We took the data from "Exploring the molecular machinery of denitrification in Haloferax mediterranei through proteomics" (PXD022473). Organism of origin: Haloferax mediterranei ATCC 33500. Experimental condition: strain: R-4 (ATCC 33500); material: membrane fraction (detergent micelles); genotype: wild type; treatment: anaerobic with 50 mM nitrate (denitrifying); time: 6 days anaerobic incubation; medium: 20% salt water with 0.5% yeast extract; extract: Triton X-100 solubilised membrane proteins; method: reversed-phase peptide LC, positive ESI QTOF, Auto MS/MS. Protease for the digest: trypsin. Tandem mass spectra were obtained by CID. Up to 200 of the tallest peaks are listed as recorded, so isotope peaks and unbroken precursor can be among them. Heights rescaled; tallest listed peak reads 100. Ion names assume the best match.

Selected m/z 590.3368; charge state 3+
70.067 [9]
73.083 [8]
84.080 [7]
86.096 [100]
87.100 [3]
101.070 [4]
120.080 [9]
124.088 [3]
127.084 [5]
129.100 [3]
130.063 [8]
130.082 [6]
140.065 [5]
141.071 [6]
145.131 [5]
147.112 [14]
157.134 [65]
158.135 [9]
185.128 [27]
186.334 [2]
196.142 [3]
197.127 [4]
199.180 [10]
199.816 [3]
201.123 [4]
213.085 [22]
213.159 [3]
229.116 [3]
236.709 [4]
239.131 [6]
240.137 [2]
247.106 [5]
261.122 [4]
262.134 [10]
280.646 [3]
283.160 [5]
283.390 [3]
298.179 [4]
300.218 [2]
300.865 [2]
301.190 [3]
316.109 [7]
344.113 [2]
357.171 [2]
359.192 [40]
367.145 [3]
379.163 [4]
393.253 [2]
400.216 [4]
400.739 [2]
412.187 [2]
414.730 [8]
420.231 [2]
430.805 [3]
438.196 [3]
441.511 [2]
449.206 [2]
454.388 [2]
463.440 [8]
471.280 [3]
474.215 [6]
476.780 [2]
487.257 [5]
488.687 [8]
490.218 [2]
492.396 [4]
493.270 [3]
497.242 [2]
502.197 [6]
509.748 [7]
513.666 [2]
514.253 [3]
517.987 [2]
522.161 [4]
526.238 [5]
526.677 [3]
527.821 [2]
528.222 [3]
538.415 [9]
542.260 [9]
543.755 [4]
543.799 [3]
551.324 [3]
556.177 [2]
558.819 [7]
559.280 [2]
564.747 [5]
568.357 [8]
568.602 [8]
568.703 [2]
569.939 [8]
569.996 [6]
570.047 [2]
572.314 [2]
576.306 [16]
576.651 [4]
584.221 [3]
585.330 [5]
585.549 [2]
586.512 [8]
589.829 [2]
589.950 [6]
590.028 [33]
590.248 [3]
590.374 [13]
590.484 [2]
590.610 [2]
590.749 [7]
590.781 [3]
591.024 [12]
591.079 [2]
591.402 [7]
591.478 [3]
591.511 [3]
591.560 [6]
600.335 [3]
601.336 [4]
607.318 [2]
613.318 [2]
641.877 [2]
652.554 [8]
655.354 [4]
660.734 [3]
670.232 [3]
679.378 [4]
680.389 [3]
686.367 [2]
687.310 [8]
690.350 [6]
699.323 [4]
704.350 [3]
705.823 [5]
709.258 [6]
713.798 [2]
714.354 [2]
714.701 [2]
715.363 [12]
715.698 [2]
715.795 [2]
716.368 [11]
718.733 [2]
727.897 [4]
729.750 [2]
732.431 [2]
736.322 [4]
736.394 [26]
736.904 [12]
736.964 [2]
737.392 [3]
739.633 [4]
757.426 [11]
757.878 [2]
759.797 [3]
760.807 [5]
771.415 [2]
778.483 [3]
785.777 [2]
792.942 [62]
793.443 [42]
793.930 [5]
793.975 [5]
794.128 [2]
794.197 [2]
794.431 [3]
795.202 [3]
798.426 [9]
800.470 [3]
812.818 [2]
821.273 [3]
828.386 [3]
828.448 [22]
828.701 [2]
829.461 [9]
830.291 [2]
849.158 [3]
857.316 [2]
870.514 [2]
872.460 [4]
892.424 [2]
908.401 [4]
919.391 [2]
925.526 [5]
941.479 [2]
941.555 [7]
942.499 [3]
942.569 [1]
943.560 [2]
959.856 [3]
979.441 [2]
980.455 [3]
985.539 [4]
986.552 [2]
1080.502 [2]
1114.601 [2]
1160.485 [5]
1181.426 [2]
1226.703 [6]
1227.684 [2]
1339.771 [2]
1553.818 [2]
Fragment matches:
* 147.112 = y(1) +K
* 359.192 = y(3) +PD
* 487.257 = y(4) +Q
* 600.335 = y(5) +L
* 715.363 = y(6) +D
* 828.448 = y(7) +L
* 414.730 = y(7)++
* 601.336 = y(10)++ +PYI
* 679.378 = y(11)++ +R
* 736.394 = y(12)++ +N
* 792.942 = y(13)++ +I
* 185.128 = b(2) +AL
* 568.357 = b(5) +INR
* 941.555 = b(8) +PYI
* 471.280 = b(8)++
* 527.821 = b(9)++ +L
* 585.330 = b(10)++ +D
* 641.877 = b(11)++ +L
* 543.799 = y(9)-H2O++
* 727.897 = y(12)-NH3++
* 551.324 = b(5)-NH3
* 157.134 = a(2)
* 213.085 = PD internal
* 261.122 = PY internal
* 70.067 = immonium P
* 84.080 = immonium K-NH3
* 86.096 = immonium L/I
* 101.070 = immonium Q
* 87.100 = immonium L/I iso1
* 158.135 = a(2) iso1
* 793.443 = y(13)++ iso1
Best hit: ALINRPYILDLQPDK (99%)
Formula: C81H133N21O23; Calculated mass: 1767.9883 Da; Mass error: +0.1 ppm; Intensity explained: 43%; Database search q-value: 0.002; Taxon: Haloferax mediterranei; Observed mass: 1767.989 Da; Termini: one end was not made by the enzyme